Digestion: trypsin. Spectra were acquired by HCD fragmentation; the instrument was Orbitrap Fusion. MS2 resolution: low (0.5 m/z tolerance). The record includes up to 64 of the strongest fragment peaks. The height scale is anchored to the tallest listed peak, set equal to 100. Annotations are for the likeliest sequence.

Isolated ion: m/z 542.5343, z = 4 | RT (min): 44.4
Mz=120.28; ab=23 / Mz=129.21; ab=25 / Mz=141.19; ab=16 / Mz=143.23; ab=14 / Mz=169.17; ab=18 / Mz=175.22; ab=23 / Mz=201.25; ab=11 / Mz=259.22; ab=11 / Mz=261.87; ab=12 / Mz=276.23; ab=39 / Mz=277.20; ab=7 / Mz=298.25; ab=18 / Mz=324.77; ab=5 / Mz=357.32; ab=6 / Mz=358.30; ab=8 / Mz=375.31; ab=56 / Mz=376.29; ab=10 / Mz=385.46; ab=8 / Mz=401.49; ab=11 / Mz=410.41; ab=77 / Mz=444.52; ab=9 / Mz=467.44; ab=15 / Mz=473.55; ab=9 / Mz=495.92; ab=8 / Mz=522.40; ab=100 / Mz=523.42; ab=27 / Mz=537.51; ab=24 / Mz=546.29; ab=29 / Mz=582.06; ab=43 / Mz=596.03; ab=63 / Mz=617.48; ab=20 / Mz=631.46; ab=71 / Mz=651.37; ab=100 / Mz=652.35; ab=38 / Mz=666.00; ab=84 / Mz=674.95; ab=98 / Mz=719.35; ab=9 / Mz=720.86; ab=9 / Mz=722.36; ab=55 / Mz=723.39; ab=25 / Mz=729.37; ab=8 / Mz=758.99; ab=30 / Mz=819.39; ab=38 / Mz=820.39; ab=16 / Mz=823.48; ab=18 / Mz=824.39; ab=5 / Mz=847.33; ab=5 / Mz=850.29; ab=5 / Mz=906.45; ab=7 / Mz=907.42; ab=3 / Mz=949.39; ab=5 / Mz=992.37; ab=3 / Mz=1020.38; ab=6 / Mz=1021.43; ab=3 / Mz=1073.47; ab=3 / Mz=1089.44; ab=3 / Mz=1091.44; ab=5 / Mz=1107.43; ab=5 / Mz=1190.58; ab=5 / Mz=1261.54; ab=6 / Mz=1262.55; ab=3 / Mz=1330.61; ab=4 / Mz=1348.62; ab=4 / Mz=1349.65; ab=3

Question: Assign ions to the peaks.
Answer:
  175.22 y1 +R
  276.23 y2 +T
  375.31 y3 +V
  522.40 y4 +F
  261.87 y4++
  651.37 y5 +E
  722.36 y6 +A
  819.39 y7 +P
  410.41 y7++
  906.45 y8 +S
  1020.38 y18++
  495.92 b8++
  546.29 b9++ +T
  1190.58 b10 +V
  596.03 b10++
  631.46 b11++ +A
  1348.62 b12 +S
  674.95 b12++
  758.99 b14++ +PA
  823.48 b15++ +E
  259.22 y2-NH3
  358.30 y3-NH3
  537.51 b9-H2O++
  666.00 b12-H2O++
  120.28 imm. F
  376.29 y3 iso1
  523.42 y4 iso1
  652.35 y5 iso1
  820.39 y7 iso1
  907.42 y8 iso1
  1349.65 b12 iso1

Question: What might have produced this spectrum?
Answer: KIDSQRDFTVASPAEFVTR (confidence 0.99)

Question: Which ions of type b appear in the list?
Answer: b8, b9, b10, b11, b12, b14 and b15.

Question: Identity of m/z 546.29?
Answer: m/z 546.29 is assigned as b9++, that is, the first 9 residues (KIDSQRDFT), charge 2+.